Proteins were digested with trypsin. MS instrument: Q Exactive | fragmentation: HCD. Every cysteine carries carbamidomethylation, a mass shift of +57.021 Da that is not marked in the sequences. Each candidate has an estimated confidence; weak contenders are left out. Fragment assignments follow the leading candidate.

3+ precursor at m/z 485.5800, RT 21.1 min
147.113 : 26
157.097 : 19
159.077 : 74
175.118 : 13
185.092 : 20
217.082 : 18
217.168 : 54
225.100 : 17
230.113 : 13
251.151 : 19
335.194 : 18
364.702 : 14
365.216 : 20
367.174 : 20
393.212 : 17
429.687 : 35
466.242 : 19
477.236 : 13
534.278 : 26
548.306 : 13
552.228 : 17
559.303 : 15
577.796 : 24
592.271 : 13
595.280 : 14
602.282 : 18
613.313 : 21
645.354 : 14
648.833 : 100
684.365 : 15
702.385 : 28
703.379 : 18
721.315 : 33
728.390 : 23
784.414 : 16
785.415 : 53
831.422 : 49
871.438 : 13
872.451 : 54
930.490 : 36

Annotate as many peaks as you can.
y1 at 147.113 | internal GV at 157.097 | b2 at 159.077 | internal SH at 225.100 | b3 at 230.113 | y3 at 335.194 | internal AASH at 367.174 | y11++ at 534.278 | y6 at 548.306 | y12++ at 577.796 | b14-H2O++ at 595.280 | y13++ at 613.313 | y7 at 645.354 | y14++ at 648.833 | y8-H2O at 684.365 | y8 at 702.385 | y9 at 831.422 | y10 at 930.490

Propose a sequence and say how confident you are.
SAAASHVEGPGGVSTK
Confidence: firm

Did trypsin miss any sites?
Count: 0.

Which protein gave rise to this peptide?
Zinc finger protein 512 (ZNF512, A4FV61), residues 85 to 100.

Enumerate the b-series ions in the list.
b2 and b3.